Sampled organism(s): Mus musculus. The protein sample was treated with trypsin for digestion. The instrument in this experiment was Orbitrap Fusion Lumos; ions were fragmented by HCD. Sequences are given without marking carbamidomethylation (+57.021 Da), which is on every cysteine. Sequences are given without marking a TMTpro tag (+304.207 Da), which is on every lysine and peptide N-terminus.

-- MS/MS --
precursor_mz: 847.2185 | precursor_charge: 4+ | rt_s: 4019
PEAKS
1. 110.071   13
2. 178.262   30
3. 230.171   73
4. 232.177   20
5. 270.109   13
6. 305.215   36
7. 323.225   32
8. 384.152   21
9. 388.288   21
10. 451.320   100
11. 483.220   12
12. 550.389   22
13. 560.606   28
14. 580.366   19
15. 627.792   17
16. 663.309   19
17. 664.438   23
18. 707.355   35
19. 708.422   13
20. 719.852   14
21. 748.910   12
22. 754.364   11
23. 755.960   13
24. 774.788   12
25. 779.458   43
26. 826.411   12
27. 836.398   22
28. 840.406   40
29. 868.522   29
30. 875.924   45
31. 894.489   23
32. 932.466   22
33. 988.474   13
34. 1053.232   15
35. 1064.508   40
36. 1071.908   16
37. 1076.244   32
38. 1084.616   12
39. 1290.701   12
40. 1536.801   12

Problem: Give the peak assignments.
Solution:
  451.32 y1 +K
  580.37 y2 +E
  708.42 y3 +Q
  779.46 y4 +A
  894.49 y5 +D
  755.96 y8^2 +ALK
  774.79 y12^3
  707.36 b4
  836.40 b5 +E
  1064.51 b7 +LD
  748.91 b8^2 +K
  305.22 intact tag

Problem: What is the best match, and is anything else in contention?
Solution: GTEDELDKYSEALKDAQEK
How sure: very strong

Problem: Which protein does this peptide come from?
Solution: Tropomyosin alpha-3 chain (Tpm3, P21107), residues 53 to 71; the same sequence is also encoded elsewhere (other genes: 1).